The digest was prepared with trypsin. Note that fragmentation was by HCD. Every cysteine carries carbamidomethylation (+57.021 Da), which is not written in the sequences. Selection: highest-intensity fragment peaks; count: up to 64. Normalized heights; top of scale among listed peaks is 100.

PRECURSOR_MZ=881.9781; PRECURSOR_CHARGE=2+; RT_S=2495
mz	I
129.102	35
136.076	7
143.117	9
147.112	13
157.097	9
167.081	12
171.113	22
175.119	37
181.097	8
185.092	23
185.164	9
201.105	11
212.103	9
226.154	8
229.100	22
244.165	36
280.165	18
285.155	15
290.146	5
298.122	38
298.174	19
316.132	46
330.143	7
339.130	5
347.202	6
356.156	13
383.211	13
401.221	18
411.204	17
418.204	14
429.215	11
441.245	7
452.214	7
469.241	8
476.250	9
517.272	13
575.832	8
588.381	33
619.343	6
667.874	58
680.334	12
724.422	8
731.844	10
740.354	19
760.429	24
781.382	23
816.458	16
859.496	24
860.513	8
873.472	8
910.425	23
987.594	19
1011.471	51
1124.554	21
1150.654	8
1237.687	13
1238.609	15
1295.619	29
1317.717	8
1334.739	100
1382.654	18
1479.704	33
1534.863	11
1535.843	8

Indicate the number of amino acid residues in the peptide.
Its length is 16 residues.

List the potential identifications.
MPSLPSYKVGDKIATR (99%)

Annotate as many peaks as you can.
175.12 y1
347.20 y3
588.38 y5
760.43 y7
859.50 y8
987.59 y9
1150.65 y10
575.83 y10 2+
1237.69 y11
619.34 y11 2+
1334.74 y12
667.87 y12 2+
1534.86 y14
816.46 y15 2+
229.10 b2
316.13 b3
429.22 b4
1317.72 y12-NH3
298.12 b3-H2O
411.20 b4-H2O
201.11 a2
401.22 a4
873.47 parent-NH3 2+
129.10 int(VG-CO)
157.10 int(VG)
167.08 int(PS-H2O)
185.09 int(PS)
280.17 int(PSL-H2O)
298.17 int(PSL)
476.25 int(PSYK)
136.08 immonium Y

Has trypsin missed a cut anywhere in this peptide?
Number missed: 2, directly after K8 and K12.

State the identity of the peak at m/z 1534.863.
What appears at m/z 1534.863 is y14, namely the last 14 residues (SLPSYKVGDKIATR), charge 1+.

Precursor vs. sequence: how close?
Against the calculated m/z of 881.9796, the error is -1.8 ppm.